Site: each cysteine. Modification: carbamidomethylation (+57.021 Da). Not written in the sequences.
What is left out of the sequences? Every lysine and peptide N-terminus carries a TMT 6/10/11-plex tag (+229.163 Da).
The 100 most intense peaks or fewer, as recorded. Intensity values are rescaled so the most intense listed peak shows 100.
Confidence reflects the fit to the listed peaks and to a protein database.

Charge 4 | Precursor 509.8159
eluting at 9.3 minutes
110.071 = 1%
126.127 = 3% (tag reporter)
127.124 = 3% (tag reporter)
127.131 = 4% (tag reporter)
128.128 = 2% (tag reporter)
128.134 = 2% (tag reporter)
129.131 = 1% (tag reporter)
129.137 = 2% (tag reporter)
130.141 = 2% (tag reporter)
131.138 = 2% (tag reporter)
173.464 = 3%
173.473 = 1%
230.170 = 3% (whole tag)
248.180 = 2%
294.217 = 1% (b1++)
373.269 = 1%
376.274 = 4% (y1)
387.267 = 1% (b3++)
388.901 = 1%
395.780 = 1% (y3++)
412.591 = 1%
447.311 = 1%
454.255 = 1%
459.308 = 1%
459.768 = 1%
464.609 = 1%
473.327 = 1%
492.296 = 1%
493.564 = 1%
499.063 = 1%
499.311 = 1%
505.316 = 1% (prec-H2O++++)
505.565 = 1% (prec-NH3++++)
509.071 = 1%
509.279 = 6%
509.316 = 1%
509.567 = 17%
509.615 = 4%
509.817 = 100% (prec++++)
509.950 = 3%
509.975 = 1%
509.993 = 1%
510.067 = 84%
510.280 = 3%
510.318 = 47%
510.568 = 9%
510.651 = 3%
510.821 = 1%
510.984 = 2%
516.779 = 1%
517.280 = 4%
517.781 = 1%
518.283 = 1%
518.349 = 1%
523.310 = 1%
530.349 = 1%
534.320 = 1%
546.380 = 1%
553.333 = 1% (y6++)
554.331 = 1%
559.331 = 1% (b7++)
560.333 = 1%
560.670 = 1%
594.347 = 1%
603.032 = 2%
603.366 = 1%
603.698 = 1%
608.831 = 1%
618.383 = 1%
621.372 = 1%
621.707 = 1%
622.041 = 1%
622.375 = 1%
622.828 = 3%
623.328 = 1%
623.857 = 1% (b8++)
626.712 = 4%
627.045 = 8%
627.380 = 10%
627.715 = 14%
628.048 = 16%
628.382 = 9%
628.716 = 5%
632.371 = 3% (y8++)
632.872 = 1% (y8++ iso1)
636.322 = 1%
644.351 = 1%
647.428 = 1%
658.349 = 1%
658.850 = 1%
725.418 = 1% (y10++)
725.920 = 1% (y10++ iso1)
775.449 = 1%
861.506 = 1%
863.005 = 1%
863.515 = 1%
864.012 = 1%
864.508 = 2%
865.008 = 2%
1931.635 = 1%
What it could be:
1) KSVGTGEEGKK | 99%
Molecular formula: C78[13C]16H162N18[15N]4O26
Calculated mass: 2035.2449 Da
Cleavages seen: 6 of 10
Source protein: Putative peroxisomal membrane protein (CTHT_0007200, G0RYM3)
Position in protein: 173-183
Order taken from the database: S2-V3, G4-T5, G6-E7, G9-K10

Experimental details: The analysed material came from Thermochaetoides thermophila. Recorded for this sample: strain: CGMCC 3.17990; material: mycelium; medium: CCM medium; time: 3 days growth; temperature: 30, 50 and 55 °C mixed in one TMT set; fraction: 9. Digestion enzyme: trypsin. Mass spectrometer Q Exactive Plus, fragmentation HCD.